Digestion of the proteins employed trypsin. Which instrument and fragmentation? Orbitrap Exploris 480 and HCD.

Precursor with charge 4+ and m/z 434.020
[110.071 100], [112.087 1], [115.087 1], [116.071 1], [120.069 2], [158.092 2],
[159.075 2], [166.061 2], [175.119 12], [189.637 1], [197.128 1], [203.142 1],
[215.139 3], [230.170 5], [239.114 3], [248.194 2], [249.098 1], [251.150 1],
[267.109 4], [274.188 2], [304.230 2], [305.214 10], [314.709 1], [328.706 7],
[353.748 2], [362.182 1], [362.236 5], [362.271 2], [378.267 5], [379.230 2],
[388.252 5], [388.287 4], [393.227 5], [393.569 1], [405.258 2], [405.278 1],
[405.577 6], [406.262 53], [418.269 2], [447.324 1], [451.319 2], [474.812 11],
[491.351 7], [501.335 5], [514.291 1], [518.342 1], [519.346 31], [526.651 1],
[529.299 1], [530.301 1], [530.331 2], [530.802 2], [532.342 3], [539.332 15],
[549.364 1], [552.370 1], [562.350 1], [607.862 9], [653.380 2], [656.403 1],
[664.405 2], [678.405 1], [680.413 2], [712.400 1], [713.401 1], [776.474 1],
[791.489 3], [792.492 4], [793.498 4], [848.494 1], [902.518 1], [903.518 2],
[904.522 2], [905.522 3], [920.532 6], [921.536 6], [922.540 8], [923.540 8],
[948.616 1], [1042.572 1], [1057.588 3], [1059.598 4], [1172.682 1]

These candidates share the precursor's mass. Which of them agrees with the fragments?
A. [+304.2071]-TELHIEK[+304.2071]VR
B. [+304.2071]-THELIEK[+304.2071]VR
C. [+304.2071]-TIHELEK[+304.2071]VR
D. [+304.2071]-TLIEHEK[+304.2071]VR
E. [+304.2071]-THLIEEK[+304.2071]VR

Pick C, [+304.2071]-TIHELEK[+304.2071]VR.

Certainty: near certain
What each peak is:
110.071: imm. H
112.087: imm. R-NH3
158.092: y1-NH3
175.119: y1
239.114: internal HE-CO
249.098: internal HE-H2O
251.150: internal IH
267.109: internal HE
274.188: y2
305.214: whole tag
328.706: b3^2
353.748: y3^2
378.267: a1
393.227: b4^2
405.577: y7^3
406.262: b1
418.269: y4^2
474.812: y5^2
491.351: a2
501.335: b2-H2O
514.291: b6^2
519.346: b2
530.331: y6-H2O^2
539.332: y6^2
562.350: internal EK[+304.2071]
607.862: y7^2
656.403: b3
664.405: y8^2
948.616: y5